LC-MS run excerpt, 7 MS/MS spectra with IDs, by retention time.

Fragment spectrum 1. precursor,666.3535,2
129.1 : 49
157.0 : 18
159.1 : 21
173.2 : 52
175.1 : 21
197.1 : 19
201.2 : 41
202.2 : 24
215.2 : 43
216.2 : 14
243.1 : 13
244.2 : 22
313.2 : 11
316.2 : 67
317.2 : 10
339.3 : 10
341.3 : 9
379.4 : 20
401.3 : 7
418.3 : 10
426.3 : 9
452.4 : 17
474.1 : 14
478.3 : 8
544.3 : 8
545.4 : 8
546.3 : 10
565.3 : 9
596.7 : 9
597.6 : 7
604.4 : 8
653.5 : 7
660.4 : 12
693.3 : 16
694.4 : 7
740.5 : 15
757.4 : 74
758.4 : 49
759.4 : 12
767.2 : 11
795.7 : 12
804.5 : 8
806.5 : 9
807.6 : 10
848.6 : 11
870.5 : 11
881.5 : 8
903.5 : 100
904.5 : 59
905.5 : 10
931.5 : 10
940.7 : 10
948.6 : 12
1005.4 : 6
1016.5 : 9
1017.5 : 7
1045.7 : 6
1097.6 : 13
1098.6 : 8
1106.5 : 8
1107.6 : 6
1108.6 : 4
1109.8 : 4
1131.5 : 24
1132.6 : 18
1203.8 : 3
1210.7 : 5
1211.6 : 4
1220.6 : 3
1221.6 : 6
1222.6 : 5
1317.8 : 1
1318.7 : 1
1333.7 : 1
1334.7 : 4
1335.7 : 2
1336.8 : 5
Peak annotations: y1 +R = 175.1, y4 +SLC = 478.3, y5 +S = 565.3, y6 +Q = 693.3, y7 +I = 806.5, y8 +P = 903.5, y8 2+ = 452.4, y9 +L = 1016.5, y10 +D = 1131.5, b2 +SI = 201.2, b3 +D = 316.2, y1-H2O = 157.0, a2 = 173.2, a4 = 401.3, y6 iso1 = 694.4, y8 iso1 = 904.5, y10 iso1 = 1132.6
Proposed sequence: SIDLPIQSSLCR - probable, 90%

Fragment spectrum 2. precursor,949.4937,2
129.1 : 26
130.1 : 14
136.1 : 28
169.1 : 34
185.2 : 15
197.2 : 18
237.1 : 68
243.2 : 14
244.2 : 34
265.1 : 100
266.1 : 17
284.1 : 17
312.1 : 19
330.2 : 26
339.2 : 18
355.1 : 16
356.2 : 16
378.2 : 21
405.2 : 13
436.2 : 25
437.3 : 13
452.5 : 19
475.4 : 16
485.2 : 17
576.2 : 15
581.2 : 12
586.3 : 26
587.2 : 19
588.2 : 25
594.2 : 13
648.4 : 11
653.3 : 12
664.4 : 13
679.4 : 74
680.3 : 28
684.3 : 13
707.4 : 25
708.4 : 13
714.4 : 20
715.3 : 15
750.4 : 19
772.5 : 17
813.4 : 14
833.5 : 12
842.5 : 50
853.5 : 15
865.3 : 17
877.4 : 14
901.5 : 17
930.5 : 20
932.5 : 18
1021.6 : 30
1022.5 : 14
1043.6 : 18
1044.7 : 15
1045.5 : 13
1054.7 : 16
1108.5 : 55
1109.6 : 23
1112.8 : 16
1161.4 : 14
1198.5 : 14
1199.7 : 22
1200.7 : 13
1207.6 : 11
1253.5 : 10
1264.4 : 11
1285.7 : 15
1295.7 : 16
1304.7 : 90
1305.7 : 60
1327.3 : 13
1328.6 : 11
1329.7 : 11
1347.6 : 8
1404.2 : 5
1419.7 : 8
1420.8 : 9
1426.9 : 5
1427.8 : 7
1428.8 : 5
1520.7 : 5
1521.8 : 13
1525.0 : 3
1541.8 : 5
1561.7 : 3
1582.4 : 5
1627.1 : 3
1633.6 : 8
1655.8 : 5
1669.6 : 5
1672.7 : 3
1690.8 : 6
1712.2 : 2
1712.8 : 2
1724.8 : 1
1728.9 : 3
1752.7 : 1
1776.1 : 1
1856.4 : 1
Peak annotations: y2 +PK = 244.2, y4 +LQ = 485.2, y6 +PP = 679.4, y7 +A = 750.4, y8 +C = 853.5, y10 +AP = 1021.6, y11 +S = 1108.5, y12 +V = 1207.6, y13 +P = 1304.7, y14 +D = 1419.7, y15 +T = 1520.7, b2 +TY = 265.1, b3 +I = 378.2, b5 +TD = 594.2, b8 +PVS = 877.4, b10 +AP = 1045.5, y1-H2O = 129.1, y3-NH3 = 355.1, y9-H2O = 932.5, b5-H2O = 576.2, b7-H2O = 772.5, b9-H2O = 930.5, a2 = 237.1, Imm-Y = 136.1, y6 iso1 = 680.3, y10 iso1 = 1022.5, y11 iso1 = 1109.6, y13 iso1 = 1305.7
Proposed sequence: TYITDPVSAPCAPPLQPK - probable, 90%

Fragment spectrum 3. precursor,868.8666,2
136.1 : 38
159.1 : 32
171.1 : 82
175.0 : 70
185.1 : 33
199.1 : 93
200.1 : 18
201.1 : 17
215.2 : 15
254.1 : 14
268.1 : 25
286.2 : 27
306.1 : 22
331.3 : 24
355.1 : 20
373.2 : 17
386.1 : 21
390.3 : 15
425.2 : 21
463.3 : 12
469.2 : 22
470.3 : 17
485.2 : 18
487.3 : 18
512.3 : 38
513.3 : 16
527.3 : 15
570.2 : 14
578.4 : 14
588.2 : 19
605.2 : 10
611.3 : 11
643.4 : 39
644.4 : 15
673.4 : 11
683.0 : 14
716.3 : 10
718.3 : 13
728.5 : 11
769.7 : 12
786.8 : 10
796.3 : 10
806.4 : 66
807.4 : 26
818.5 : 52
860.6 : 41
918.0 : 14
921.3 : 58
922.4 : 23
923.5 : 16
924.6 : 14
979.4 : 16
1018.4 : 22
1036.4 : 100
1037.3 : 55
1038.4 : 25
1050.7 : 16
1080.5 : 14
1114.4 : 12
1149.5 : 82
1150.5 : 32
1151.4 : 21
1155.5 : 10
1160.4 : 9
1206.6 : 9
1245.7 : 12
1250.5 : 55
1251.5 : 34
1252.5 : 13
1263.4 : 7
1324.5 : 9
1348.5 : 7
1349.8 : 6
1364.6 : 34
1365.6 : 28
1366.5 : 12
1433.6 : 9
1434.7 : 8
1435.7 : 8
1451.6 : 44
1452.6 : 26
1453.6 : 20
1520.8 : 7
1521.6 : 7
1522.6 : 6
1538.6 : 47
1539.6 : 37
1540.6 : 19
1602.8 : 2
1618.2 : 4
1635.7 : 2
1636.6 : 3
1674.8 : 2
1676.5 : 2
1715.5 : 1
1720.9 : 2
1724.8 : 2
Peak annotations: y1 +R = 175.0, y3 +CF = 425.2, y4 +S = 512.3, y5 +M = 643.4, y6 +Y = 806.4, y7 +D = 921.3, y8 +D = 1036.4, y9 +L = 1149.5, y10 +T = 1250.5, y11 +N = 1364.6, y11 2+ = 683.0, y12 +S = 1451.6, y13 +S = 1538.6, y14 +P = 1635.7, y14 2+ = 818.5, b2 +TP = 199.1, b3 +S = 286.2, b4 +S = 373.2, b5 +N = 487.3, b6 +T = 588.2, y8-H2O = 1018.4, y12-H2O = 1433.6, b3-H2O = 268.1, b4-H2O = 355.1, b5-H2O = 469.2, b6-H2O = 570.2, a2 = 171.1, Imm-Y = 136.1, y4 iso1 = 513.3, y5 iso1 = 644.4, y6 iso1 = 807.4, y7 iso1 = 922.4, y8 iso1 = 1037.3, y9 iso1 = 1150.5, y10 iso1 = 1251.5, y11 iso1 = 1365.6, y12-H2O iso1 = 1434.7, y12 iso1 = 1452.6, y13 iso1 = 1539.6
Proposed sequence: TPSSNTLDDYMSCFR - probable, 90%

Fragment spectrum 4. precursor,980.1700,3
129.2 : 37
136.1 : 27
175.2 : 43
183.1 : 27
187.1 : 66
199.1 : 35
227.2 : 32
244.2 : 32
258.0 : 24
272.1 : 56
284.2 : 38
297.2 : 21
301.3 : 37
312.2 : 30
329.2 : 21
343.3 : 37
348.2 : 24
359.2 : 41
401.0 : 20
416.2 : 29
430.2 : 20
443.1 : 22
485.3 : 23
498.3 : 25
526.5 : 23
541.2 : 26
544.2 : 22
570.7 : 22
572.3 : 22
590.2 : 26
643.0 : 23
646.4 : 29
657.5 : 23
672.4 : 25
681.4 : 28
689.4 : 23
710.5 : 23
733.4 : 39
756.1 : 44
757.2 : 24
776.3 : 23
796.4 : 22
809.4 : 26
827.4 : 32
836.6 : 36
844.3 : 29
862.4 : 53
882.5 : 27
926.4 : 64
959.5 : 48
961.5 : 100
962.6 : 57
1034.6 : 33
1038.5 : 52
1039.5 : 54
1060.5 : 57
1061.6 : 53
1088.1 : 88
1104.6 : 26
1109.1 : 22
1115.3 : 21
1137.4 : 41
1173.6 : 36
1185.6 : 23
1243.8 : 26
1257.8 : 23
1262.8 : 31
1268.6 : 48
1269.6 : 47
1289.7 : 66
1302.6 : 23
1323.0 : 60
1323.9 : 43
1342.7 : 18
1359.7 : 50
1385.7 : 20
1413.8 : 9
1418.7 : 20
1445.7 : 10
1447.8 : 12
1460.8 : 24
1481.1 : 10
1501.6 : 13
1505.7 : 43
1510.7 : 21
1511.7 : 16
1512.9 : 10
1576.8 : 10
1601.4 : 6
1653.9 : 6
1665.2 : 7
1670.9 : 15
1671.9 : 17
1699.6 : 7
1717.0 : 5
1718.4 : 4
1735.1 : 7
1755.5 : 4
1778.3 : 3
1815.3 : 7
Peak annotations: y1 +R = 175.2, y3 +AI = 359.2, y4 +A = 430.2, y6 +SE = 646.4, y7 +S = 733.4, y8 +E = 862.4, y9 +V = 961.5, y10 +V = 1060.5, y11 +L = 1173.6, y12 +E = 1302.6, y13 +G = 1359.7, y14 +T = 1460.8, y16 +PL = 1670.9, b8 = 827.4, b9 +V = 926.4, b10 +I = 1039.5, b11 2+ +T = 570.7, b12 +Q = 1268.6, y13-NH3 = 1342.7, y16-NH3 = 1653.9, b8-H2O = 809.4, y9 iso1 = 962.6, b12 iso1 = 1269.6, y16 iso1 = 1671.9
Proposed sequence: GHLNSTNCVITQPLTGELVVESSEAAIR - probable, 90%

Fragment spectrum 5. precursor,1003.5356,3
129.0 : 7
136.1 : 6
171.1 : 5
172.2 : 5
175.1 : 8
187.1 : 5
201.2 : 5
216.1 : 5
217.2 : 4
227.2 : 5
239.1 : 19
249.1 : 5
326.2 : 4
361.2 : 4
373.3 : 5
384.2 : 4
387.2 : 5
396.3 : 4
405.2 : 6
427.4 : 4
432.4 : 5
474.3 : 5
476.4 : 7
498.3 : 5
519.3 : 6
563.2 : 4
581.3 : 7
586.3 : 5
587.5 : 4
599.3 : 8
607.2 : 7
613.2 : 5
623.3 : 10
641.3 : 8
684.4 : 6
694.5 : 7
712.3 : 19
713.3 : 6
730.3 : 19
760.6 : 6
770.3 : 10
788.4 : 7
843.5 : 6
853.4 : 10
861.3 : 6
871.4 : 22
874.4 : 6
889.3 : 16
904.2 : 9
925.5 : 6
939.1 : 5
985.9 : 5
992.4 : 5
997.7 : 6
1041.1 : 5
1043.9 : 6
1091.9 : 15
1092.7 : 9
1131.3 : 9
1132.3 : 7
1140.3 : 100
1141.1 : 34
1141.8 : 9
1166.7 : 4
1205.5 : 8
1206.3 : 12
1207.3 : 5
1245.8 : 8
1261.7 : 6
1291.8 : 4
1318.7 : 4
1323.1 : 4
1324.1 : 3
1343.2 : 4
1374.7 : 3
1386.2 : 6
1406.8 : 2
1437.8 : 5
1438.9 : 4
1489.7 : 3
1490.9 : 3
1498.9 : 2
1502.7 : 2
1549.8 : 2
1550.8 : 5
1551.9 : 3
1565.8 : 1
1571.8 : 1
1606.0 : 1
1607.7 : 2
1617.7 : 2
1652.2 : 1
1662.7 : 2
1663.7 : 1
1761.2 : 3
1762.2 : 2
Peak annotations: y1 +R = 175.1, y3 +PT = 373.3, y4 +T = 474.3, y10 = 1166.7, y13 +ASL = 1437.8, y14 +L = 1550.8, y20 2+ = 1091.9, y21 2+ +P = 1140.3, y24 2+ +ATM = 1291.8, b2 +TH = 239.1, b3 +S = 326.2, b4 +T = 427.4, b5 +A = 498.3, b6 +T = 599.3, b7 +M = 730.3, b15 = 1571.8, b25 2+ = 1318.7, y11-H2O = 1261.7, y21-H2O 2+ = 1131.3, y25-H2O 3+ = 889.3, b6-H2O = 581.3, b7-H2O = 712.3, y7-NH3 or b22 3+ = 770.3, b7-H2O iso1 = 713.3, y13 iso1 = 1438.9, y14 iso1 = 1551.9
Proposed sequence: THSTATMPPPINPILASLQHNSILTPTR - secure, 99%
Precursor error: -2.1 ppm | Explained intensity: 42% | Bond coverage: 13 of 27

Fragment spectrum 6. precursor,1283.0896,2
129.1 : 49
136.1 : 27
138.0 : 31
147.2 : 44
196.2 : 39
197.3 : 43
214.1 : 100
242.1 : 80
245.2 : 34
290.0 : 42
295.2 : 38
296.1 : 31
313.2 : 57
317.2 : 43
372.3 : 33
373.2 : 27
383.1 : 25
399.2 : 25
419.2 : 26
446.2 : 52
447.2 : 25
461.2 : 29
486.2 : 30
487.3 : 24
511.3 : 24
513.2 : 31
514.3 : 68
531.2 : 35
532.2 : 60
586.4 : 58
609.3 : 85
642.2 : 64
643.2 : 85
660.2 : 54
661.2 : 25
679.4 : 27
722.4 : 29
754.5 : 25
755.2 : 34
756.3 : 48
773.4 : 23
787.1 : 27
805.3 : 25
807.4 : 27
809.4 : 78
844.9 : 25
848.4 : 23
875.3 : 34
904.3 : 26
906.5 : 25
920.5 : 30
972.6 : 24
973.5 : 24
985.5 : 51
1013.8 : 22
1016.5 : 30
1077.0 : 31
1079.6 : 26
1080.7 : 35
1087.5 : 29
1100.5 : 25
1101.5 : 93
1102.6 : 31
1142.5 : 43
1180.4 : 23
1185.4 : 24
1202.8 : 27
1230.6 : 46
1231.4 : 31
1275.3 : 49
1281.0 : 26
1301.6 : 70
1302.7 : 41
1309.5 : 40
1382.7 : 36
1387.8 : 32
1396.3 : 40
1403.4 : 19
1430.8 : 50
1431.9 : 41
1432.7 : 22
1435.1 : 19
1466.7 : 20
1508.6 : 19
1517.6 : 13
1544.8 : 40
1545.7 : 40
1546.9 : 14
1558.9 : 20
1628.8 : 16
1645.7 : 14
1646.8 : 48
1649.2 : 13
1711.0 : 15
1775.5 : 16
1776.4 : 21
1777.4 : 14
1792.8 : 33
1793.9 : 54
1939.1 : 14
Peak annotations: y1 +K = 147.2, y3 +AV = 317.2, y4 +E = 446.2, y5 +Y = 609.3, y6 +L = 722.4, y7 +S = 809.4, y8 +Y = 972.6, y9 +E = 1101.5, y10 +E = 1230.6, y11 +A = 1301.6, y12 +E = 1430.8, y13 +N = 1544.8, y14 +T = 1645.7, y15 +F = 1792.8, b2 +QI = 242.1, b3 +A = 313.2, b5 +CD = 531.2, b6 +E = 660.2, b7 +L = 773.4, b8 +F = 920.5, y1-H2O = 129.1, y14-NH3 = 1628.8, b3-H2O = 295.2, b4-NH3 = 399.2, b5-H2O = 513.2, b5-NH3 = 514.3, b6-H2O = 642.2, b6-NH3 = 643.2, b7-NH3 = 756.3, a2 = 214.1, Imm-Y = 136.1, b6 iso1 = 661.2, y9 iso1 = 1102.6, y11 iso1 = 1302.7, y12 iso1 = 1431.9, y13 iso1 = 1545.7
Proposed sequence: QIACDELFTNEAEEYSLYEAVK - probable, 90%

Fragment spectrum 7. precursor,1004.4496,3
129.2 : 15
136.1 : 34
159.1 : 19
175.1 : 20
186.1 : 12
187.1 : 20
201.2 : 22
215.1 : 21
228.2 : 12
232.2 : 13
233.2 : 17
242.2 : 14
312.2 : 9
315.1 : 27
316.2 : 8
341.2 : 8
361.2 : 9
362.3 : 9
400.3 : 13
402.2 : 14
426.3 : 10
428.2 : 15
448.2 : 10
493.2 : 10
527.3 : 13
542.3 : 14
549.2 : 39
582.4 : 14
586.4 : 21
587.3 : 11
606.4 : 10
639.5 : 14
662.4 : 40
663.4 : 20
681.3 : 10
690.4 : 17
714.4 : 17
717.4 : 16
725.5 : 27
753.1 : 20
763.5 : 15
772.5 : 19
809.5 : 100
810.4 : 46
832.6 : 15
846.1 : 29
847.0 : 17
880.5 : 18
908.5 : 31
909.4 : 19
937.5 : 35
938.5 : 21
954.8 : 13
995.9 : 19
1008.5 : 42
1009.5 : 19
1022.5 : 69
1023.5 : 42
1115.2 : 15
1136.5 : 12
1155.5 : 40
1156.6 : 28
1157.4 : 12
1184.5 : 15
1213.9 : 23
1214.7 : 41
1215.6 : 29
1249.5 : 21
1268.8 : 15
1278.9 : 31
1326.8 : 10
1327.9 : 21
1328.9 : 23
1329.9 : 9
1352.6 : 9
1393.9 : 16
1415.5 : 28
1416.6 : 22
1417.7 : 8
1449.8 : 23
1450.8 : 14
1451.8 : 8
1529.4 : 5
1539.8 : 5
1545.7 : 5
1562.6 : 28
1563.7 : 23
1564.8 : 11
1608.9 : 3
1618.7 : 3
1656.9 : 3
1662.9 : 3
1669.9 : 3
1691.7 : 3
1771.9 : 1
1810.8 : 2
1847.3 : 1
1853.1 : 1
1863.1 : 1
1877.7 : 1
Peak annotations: y1 +R = 175.1, y2 +G = 232.2, y3 +E = 361.2, y4 +S = 448.2, y5 +T = 549.2, y6 +I = 662.4, y7 +F = 809.5, y8 +V = 908.5, y9 +N = 1022.5, y11 +NI = 1249.5, y12 +C = 1352.6, y13 +P = 1449.8, y13 2+ = 725.5, b2 +VD = 215.1, b4 +YD = 493.2, b9 = 1155.5, b11 +ME = 1415.5, b12 +F = 1562.6, a2 = 187.1, Imm-Y = 136.1, y6 iso1 = 663.4, y7 iso1 = 810.4, y8 iso1 = 909.4, y9 iso1 = 1023.5, b9 iso1 = 1156.6, b11 iso1 = 1416.6, y13 iso1 = 1450.8, b12 iso1 = 1563.7
Proposed sequence: VDYDFSYHQMEFPCNINVFITSEGR - probable, 90%

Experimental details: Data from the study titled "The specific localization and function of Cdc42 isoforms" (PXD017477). Origin (species): Homo sapiens. GFP-Trap pull-down from transfected HEK cell lysates, on-bead trypsin/LysC digestion, C18 StageTip desalting; nanoLC C18 50 cm, 100 min gradient, Orbitrap Fusion with HCD and ion-trap MS/MS; Sequest HT/Proteome Discoverer search results (.msf). Experimental condition: strain: HEK; material: cell lysate; extract: GFP-Trap immunoprecipitation, on-bead trypsin/LysC digest; time: 2 days after transfection. For digestion, trypsin was used. Instrument: Orbitrap Fusion, HCD. Fragments were measured at unit resolution, so match them within 0.5 m/z.